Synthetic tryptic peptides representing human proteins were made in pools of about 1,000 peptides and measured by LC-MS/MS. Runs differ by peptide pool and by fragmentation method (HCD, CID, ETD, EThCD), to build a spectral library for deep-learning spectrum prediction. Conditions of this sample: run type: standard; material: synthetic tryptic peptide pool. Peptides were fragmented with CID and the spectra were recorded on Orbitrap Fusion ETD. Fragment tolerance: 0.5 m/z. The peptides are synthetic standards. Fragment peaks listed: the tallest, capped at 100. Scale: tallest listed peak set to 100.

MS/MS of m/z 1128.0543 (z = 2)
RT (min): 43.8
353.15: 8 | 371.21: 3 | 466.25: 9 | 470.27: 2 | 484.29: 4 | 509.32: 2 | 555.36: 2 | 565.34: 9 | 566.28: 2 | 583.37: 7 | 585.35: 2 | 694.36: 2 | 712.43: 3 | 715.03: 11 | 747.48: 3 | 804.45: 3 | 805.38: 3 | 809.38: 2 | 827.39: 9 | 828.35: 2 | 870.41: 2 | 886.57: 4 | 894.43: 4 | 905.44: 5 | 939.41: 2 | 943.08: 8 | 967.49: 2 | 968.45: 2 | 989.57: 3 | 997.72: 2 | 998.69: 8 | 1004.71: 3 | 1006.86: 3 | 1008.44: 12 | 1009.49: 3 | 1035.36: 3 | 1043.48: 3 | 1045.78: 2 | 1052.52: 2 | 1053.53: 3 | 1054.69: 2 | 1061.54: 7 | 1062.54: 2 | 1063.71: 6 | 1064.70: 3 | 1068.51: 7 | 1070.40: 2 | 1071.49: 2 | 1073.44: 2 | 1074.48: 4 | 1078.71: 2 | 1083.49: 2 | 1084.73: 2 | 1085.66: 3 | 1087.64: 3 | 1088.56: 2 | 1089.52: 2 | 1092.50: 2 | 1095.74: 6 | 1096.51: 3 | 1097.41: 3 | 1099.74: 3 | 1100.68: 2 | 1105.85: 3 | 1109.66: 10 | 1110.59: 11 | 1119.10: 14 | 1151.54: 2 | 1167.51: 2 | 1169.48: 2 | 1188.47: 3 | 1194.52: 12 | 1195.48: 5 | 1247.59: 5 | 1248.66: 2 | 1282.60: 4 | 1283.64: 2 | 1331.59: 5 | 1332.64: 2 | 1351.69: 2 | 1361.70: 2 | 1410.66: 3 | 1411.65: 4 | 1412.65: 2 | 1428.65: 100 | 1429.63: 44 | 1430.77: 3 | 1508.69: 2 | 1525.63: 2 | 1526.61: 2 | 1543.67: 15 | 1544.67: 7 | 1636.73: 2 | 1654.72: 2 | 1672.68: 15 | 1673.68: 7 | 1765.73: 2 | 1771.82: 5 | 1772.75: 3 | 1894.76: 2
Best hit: ELQLVEDPHWNFQEETLK, near certain, 99%
PTMs: none | Formula: C102H151N25O33 | Bond coverage: 13 of 17 | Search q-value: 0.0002 | Measured neutral mass: 2254.094 Da | Order not fixed by the main ion series: E1-Q3, T16-K18
Annotation: 1428.65 -> y11 | 1429.63 -> y11 iso1 | 1543.67 -> y12 | 1672.68 -> y13 | 1119.10 -> precursor-H2O 2+ | 1194.52 -> y9 | 1008.44 -> y8 | 715.03 -> y11 2+ | 565.34 -> b5-H2O | 827.39 -> b7 | 466.25 -> b4-H2O | 998.69 -> b16 2+ or y16-NH3 2+ | 353.15 -> b3-H2O | 943.08 -> y15 2+ | 1673.68 -> y13 iso1 | 583.37 -> b5 | 1544.67 -> y12 iso1 | 1061.54 -> b9 | 1771.82 -> y14 | 1195.48 -> y9 iso1 | 1247.59 -> b10 | 1331.59 -> y10 | 894.43 -> y7 | 886.57 -> y14 2+ | 484.29 -> b4 | 1411.65 -> y11-NH3 | 1043.48 -> b9-H2O | 1009.49 -> y8 iso1 | 712.43 -> b6 | 371.21 -> b3 | 1410.66 -> y11-H2O | 747.48 -> y6 | 1772.75 -> y14 iso1 | 1894.76 -> b15 | 1654.72 -> y13-H2O | 1508.69 -> b12 | 1412.65 -> y11-NH3 iso1 | 1526.61 -> y12-NH3 | 1332.64 -> y10 iso1 | 809.38 -> b7-H2O | 1062.54 -> b9 iso1 | 828.35 -> b7 iso1 | 1636.73 -> b13 | 1525.63 -> y12-H2O | 1765.73 -> b14 | 1361.70 -> b11 | 694.36 -> b6-H2O | 1248.66 -> b10 iso1